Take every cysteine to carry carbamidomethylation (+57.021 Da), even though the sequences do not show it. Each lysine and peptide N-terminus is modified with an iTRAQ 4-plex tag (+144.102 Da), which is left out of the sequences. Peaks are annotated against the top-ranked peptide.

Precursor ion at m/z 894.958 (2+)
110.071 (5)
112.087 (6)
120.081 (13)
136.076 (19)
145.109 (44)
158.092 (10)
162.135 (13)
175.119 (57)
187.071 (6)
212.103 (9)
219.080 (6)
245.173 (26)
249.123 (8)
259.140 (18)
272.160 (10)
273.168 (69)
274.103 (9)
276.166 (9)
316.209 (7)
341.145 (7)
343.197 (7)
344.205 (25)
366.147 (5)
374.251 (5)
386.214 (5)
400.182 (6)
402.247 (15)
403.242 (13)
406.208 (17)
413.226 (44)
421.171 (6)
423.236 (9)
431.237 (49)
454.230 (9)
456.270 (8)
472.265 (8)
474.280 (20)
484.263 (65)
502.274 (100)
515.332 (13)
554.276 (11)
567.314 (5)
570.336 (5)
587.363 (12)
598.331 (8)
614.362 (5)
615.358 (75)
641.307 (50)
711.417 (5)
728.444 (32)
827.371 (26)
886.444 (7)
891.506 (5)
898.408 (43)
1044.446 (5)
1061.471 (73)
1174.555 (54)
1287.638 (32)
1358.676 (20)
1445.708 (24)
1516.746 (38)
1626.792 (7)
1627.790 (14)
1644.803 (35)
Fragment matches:
175.119  y1
276.166  y2
423.236  y3
554.276  y4
641.307  y5
827.371  y7
898.408  y8
1061.471  y9
1174.555  y10
1287.638  y11
1358.676  y12
1445.708  y13
1516.746  y14
273.168  b1
344.205  b2
431.237  b3
502.274  b4
615.358  b5
728.444  b6
891.506  b7
158.092  y1-NH3
259.140  y2-NH3
406.208  y3-NH3
1044.446  y9-NH3
413.226  b3-H2O
484.263  b4-H2O
598.331  b5-NH3
711.417  b6-NH3
245.173  a1
316.209  a2
403.242  a3
474.280  a4
587.363  a5
886.444  prec-NH3++
187.071  internal GE
219.080  internal SM
249.123  internal FT
272.160  internal SAL
274.103  internal GES
343.197  internal ASAL
366.147  internal SMF
421.171  internal YAGE
112.087  immonium R-NH3
120.081  immonium F
136.076  immonium Y
145.109  cleaved tag
ID: QASALLYAGESMFTR - confident
Modifications: only the fixed ones | Molecular formula: C76[13C]3H125N20[15N]O24S | Explained intensity: 87% | From protein: Epididymis-specific alpha-mannosidase (Man2b2, O54782) | Order not fixed by the main ion series: G9-E10

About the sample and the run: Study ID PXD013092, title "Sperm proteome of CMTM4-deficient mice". The sample comes from Mus musculus. Pooled sperm proteins reduced with DTT, alkylated with iodoacetamide, trypsin digested overnight, iTRAQ labelled; analysed on a Q Exactive. Sample details: material: sperm; itraq mix: Cmtm4 knockout and wild type. The proteins had been digested by trypsin. MS instrument: Q Exactive.